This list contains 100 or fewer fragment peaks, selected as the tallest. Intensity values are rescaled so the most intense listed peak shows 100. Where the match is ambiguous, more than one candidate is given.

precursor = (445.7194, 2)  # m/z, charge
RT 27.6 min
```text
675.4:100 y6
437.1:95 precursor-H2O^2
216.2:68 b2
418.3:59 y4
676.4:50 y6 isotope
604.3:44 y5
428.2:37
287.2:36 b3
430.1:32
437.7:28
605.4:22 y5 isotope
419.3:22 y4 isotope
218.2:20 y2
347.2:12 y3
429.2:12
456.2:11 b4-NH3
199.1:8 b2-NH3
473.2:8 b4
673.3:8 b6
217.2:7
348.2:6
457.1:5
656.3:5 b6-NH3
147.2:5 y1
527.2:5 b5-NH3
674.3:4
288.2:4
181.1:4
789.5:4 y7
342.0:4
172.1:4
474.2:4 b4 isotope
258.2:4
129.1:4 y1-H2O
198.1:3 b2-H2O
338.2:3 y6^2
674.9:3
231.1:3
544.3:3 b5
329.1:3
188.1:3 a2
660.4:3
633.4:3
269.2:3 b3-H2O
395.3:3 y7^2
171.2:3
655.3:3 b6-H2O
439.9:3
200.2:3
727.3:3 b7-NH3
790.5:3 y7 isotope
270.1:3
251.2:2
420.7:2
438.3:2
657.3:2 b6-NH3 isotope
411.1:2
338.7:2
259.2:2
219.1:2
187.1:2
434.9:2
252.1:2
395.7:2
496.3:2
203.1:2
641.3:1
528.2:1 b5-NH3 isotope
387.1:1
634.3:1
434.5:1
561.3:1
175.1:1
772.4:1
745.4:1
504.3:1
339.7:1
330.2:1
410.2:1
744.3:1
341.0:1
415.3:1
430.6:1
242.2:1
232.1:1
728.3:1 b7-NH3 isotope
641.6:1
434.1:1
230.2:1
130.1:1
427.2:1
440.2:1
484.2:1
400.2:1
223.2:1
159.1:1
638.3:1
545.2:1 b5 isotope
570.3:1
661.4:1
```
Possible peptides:
- TNAWAEAK	0.99
Mods: none; Molecular formula: C39H59N11O13; Theoretical neutral mass: 889.4294 Da; Error: -5.8 ppm; Explained intensity: 72%; Bond coverage: 7 of 7; Species: Prymnesium parvum; Measured neutral mass: 889.424 Da; Residues the ladder does not order: none

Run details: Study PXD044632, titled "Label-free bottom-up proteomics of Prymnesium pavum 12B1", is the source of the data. The sample was prepared from Prymnesium parvum. Digestion of the proteins employed trypsin. Fragmentation by CID; spectra measured on Orbitrap Fusion. Low-resolution MS/MS; allow 0.5 m/z on fragment masses.